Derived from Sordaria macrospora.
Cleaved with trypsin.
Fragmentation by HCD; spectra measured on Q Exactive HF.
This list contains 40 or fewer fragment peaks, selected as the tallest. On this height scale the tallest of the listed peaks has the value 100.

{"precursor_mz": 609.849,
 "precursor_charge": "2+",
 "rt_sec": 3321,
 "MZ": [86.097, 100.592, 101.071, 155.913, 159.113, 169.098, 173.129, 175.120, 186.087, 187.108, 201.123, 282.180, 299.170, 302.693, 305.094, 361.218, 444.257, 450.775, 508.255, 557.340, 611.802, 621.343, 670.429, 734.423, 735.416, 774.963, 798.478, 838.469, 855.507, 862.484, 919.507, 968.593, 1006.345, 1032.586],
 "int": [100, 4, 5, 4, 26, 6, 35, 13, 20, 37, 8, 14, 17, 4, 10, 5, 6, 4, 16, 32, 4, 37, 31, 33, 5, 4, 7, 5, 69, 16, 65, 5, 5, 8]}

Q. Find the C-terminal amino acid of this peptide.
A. It is arginine (R).

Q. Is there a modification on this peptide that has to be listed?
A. Yes, the peptide has oxidation on M8.

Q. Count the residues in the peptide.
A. The peptide has 11 residues.

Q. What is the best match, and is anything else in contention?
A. VSIGQIIM(ox)SVR - 99%

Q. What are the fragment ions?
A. 86.10 = Imm-L/I | 855.51 = y8-CH4SO+ | 919.51 = y8+ | 187.11 = b2+ | 621.34 = y5+ | 173.13 = int(SI-CO) | 734.42 = y6+ | 557.34 = y5-CH4SO+ | 670.43 = y6-CH4SO+ | 159.11 = a2+ | 186.09 = int(GQ) | 299.17 = int(IGQ) | 508.26 = y4+ | 862.48 = y7+ | 282.18 = b3-H2O+ | 175.12 = y1+ | 1032.59 = y9+ | 201.12 = int(SI) | 169.10 = b2-H2O+ | 444.26 = y4-CH4SO+ | 101.07 = Imm-Q | 968.59 = y9-CH4SO+ | 361.22 = y3+

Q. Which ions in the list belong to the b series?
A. b2.

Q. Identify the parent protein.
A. Uncharacterized protein (SMACR_05514, A0A8S8ZXK1), residues 129 to 139.